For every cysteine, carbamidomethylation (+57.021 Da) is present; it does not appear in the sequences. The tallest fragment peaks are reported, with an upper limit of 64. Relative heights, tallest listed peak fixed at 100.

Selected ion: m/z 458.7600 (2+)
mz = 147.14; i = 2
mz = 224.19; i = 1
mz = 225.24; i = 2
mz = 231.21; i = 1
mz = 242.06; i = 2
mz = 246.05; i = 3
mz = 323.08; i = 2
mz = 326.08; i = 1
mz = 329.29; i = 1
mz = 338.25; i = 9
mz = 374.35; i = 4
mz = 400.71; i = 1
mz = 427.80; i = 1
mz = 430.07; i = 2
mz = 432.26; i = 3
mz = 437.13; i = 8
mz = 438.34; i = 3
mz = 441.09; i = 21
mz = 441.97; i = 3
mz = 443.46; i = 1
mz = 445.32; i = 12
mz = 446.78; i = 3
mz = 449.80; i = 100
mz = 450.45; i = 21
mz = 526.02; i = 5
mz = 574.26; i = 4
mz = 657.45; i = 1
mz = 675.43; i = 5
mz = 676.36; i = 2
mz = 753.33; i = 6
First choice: QLTEAQVK, 0.99
PTMs: none | Formula: C39H69N11O14 | Calculated monoisotopic mass: 915.5025 Da | Precursor mass error: +3.2 ppm | Matched intensity: 64% | Backbone bonds with an ion: 6 of 7 | Protein's organism: Trypanosoma brucei
Matched peaks: y1 (147.14) | b2-NH3 (225.24) | y2 (246.05) | y6^2 (338.25) | y3 (374.35) | y4 (445.32) | precursor-H2O^2 (449.80) | y5 (574.26) | y6 (675.43) | y6 13C (676.36) | b7-NH3 (753.33)

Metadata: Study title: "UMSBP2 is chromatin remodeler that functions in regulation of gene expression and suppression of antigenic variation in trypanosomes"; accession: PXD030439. The sample material stems from Trypanosoma brucei. Sample details: material: cell lysate; treatment: affinity pull-down with TbUMSBP2 bait; extract: high-salt eluate, SDS-PAGE gel band, tryptic digest. The sample was digested using trypsin. The measurements used LTQ Orbitrap as the mass spectrometer and CID for fragmentation. Fragment masses are of low resolution, good to about 0.5 m/z.